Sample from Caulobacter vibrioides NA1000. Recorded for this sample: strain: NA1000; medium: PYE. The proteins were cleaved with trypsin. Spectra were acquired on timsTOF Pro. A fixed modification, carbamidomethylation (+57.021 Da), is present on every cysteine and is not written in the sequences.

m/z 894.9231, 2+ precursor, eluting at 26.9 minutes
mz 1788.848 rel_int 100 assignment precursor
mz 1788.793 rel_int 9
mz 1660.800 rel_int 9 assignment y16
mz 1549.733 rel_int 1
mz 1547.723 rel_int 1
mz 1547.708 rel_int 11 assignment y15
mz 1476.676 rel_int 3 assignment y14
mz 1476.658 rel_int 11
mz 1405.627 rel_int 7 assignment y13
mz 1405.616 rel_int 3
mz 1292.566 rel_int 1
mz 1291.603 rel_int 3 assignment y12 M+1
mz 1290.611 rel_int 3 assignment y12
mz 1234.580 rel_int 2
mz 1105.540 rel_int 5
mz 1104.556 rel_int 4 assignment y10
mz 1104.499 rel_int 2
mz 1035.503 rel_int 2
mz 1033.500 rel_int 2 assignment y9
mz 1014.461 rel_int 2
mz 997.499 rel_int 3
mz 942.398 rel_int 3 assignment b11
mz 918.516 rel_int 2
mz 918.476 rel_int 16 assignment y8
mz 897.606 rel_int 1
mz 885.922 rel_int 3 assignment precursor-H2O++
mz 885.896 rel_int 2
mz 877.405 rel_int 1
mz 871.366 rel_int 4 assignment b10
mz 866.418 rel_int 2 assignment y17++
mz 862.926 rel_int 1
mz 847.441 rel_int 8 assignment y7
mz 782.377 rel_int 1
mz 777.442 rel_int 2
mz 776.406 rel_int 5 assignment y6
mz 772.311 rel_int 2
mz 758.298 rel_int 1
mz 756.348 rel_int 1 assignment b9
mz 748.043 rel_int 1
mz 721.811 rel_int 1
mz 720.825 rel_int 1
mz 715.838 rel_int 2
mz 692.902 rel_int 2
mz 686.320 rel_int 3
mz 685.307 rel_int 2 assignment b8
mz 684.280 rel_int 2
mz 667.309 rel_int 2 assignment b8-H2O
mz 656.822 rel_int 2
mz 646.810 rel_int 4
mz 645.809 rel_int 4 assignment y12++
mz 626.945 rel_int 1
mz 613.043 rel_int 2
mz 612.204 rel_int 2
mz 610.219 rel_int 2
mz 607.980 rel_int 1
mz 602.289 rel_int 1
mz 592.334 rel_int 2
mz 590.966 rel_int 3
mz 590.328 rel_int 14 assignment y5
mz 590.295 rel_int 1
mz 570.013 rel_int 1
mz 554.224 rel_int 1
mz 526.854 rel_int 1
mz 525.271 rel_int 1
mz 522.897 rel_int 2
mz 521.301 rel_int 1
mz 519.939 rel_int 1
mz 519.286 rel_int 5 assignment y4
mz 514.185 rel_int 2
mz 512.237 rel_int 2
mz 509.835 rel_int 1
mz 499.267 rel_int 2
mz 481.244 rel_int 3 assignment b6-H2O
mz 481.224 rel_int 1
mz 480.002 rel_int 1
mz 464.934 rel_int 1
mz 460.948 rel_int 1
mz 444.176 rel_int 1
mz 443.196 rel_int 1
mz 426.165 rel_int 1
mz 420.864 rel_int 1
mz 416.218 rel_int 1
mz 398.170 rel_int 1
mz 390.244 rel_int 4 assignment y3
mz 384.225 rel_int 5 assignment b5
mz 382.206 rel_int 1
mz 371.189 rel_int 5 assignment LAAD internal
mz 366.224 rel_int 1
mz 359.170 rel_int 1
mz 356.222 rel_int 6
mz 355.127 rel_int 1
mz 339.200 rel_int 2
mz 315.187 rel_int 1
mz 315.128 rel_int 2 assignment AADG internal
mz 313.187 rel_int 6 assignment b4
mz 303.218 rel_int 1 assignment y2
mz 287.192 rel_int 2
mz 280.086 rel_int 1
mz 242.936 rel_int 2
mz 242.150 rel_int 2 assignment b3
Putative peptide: GALAADGEADAAWAESKR
ID confidence: very strong
Chemical formula: C75H117N23O28
Calculated monoisotopic mass: 1787.8438 Da
Error: -6.8 ppm
Matched intensity: 64%
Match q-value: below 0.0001
Source protein: 3-methylmercaptopropionyl-CoA dehydrogenase (CCNA_03504, A0A0H3CCF5)
Neutral mass: 1787.832 Da